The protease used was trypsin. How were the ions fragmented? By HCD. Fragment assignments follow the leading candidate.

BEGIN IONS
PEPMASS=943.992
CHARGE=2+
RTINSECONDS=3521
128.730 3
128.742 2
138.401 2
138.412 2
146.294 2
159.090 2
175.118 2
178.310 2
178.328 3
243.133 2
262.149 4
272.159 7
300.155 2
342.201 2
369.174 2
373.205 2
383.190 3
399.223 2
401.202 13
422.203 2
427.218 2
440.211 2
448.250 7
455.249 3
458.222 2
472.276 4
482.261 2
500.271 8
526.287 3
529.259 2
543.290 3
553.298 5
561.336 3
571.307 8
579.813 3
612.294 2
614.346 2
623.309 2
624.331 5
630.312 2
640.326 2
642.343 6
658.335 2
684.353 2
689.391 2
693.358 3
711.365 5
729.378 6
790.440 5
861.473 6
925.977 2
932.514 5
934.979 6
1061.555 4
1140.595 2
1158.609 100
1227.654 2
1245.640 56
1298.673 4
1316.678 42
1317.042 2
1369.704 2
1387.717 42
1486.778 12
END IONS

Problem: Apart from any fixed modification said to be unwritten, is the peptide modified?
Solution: No, none.

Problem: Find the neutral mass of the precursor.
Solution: By the relation M = (m/z − 1.00728) × 2, M is 1885.969 Da.

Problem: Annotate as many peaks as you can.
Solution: {"y11": 1158.609, "y12": 1245.640, "y14": 1387.717, "y13": 1316.678, "b4": 401.202, "y15": 1486.778, "b5": 500.271, "b6": 571.307, "y4": 448.250, "b3": 272.159, "b7": 642.343, "b8": 729.378, "precursor-H2O 2+": 934.979, "y8": 861.473, "b7-H2O": 624.331, "b8-H2O": 711.365, "y9": 932.514, "y7": 790.440, "b6-H2O": 553.298, "y10": 1061.555, "y13-H2O": 1298.673, "y2": 262.149, "a5": 472.276, "b4-H2O": 383.190, "y5": 561.336, "y11 2+": 579.813, "b5-H2O": 482.261, "int. GLE": 300.155, "int. LE": 243.133, "int. GLEV": 399.223, "y1": 175.118, "y6": 689.391, "y11-H2O": 1140.595, "a4": 373.205, "int. LEV": 342.201, "y14-H2O": 1369.704, "int. PEAA": 369.174, "a7": 614.346}

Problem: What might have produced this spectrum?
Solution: TGLEVAASPEAATQISVSR
Est. probability: 0.99

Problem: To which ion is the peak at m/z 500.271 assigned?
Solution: The peak at m/z 500.271 is assigned to b5, which represents the first 5 residues (TGLEV), charge 1+.